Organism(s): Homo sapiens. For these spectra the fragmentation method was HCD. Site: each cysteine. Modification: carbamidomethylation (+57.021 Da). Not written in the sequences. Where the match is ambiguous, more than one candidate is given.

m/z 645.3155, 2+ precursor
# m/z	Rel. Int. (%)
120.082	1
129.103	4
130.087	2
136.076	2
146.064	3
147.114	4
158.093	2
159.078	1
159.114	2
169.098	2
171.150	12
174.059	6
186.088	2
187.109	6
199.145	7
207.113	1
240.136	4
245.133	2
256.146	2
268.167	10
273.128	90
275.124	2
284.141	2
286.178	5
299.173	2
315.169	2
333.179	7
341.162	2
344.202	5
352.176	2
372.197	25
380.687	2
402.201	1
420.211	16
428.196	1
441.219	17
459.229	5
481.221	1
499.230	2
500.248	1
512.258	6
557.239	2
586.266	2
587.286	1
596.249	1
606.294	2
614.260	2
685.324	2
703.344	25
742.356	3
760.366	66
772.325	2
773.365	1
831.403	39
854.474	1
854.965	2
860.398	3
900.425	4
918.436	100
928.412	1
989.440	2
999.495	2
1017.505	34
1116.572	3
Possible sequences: {"(ac)-MVVSAGPWSGEK": "99%"}
PTMs: acetylation on the N-terminus; Formula: C57H88N14O18S; Intensity explained: 93%; Bond coverage: 10 of 11; Species: Homo sapiens; Order not fixed by the main ion series: G10-E11
Peaks accounted for: [(129.103, "y1-H2O"), (130.087, "y1-NH3"), (146.064, "a1"), (147.114, "y1"), (159.078, "internal-SA"), (159.114, "internal-VS-CO"), (169.098, "internal-VS-H2O"), (171.150, "internal-VV-CO"), (174.059, "b1"), (187.109, "internal-VS"), (199.145, "internal-VV"), (245.133, "a2"), (256.146, "internal-PW-CO"), (268.167, "internal-VVS-H2O"), (273.128, "b2"), (284.141, "internal-PW"), (286.178, "internal-VVS"), (315.169, "y3-H2O"), (333.179, "y3"), (341.162, "internal-GPW"), (344.202, "a3"), (352.176, "y6++"), (372.197, "b3"), (380.687, "y7++"), (402.201, "y4-H2O"), (420.211, "y4"), (428.196, "internal-GPWS"), (441.219, "b4-H2O"), (459.229, "b4"), (500.248, "y10-H2O++"), (512.258, "b5-H2O"), (557.239, "internal-PWSGE"), (587.286, "b6"), (606.294, "y5"), (703.344, "y6"), (742.356, "y7-H2O"), (760.366, "y7"), (831.403, "y8"), (900.425, "y9-H2O"), (918.436, "y9"), (999.495, "y10-H2O"), (1017.505, "y10"), (1116.572, "y11")]